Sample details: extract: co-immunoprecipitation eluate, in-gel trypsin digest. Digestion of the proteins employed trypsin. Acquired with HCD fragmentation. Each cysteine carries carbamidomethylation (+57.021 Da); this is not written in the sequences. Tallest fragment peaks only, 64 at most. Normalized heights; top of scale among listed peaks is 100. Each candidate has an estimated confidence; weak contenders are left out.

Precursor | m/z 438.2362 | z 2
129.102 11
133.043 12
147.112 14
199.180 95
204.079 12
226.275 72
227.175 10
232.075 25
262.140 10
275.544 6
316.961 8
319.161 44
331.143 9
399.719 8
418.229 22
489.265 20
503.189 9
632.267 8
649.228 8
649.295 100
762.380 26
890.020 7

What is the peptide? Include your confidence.
#1 LICAVGDK	firm

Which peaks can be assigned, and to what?
147.112  y1+
262.140  y2+
319.161  y3+
418.229  y4+
489.265  y5+
649.295  y6+
762.380  y7+
227.175  b2+
129.102  y1-H2O+
632.267  y6-NH3+
199.180  a2+
204.079  int CA-CO
232.075  int CA
331.143  int CAV
133.043  imm C(cam)

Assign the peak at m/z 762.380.
m/z: 762.380 | Ion: y7+ | Description: the last 7 residues (ICAVGDK), charge 1+

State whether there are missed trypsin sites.
Count: 0.

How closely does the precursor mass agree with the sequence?
Theoretical m/z = 438.2364, thus error = -0.4 ppm.

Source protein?
Alpha-1,4 glucan phosphorylase (CHLRE_12g552200v5, A8IYK1, Chlamydomonas reinhardtii), residues 791 to 798 (shared; other genes: 1).